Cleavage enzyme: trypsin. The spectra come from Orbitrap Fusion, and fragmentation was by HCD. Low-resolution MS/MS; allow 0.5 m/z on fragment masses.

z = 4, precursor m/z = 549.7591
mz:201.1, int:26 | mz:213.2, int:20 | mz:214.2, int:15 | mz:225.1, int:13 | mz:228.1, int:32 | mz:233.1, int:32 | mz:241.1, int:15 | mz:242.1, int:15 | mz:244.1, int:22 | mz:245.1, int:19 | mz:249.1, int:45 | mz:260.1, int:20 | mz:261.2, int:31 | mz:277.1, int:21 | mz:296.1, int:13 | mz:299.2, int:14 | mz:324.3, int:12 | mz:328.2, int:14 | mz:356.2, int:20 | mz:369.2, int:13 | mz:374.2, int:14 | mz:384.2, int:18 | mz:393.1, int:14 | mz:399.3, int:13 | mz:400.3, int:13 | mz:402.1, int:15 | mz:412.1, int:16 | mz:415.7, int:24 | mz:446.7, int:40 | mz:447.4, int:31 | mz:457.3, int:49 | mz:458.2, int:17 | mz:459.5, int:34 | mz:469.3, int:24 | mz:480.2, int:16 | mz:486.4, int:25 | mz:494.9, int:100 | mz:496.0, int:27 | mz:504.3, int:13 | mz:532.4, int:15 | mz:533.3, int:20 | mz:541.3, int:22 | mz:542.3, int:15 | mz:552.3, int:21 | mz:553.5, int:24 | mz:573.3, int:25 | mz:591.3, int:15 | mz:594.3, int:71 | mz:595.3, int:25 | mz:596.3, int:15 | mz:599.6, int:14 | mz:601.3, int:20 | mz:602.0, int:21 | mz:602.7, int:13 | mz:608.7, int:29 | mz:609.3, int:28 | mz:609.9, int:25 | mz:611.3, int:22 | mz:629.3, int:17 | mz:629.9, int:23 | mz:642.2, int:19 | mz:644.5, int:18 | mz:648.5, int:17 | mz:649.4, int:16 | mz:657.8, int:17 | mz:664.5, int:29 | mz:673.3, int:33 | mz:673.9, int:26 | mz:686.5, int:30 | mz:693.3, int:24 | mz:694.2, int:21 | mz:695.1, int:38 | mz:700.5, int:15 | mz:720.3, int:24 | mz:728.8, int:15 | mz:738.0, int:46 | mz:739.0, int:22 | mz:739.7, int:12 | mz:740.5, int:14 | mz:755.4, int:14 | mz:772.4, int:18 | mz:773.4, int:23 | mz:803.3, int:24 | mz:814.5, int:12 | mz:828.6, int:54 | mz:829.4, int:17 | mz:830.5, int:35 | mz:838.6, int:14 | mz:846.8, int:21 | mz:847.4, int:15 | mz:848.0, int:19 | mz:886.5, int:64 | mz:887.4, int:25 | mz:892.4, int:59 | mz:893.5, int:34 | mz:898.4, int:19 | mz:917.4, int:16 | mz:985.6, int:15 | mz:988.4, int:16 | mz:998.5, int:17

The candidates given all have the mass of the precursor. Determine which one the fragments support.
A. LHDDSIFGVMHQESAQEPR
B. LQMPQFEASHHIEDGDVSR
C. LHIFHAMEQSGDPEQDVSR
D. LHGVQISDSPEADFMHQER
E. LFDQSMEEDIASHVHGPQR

Answer E: LFDQSMEEDIASHVHGPQR. Matched b and y ion counts: 15 for A, 6 for B, 11 for C, 10 for D and 23 for E.

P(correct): 99%
Fragment ions: y4 = 457.3, y5 = 594.3, y6 = 693.3, y7 = 830.5, y8 = 917.4, y8 2+ = 459.5, y9 = 988.4, y9 2+ = 494.9, y11 2+ = 608.7, y12 2+ = 673.3, y13 2+ = 738.0, y18 3+ = 695.1, b2 = 261.2, b4 = 504.3, b5 = 591.3, b5-H2O = 573.3, a2 = 233.1, y4 iso1 = 458.2, y5 iso1 = 595.3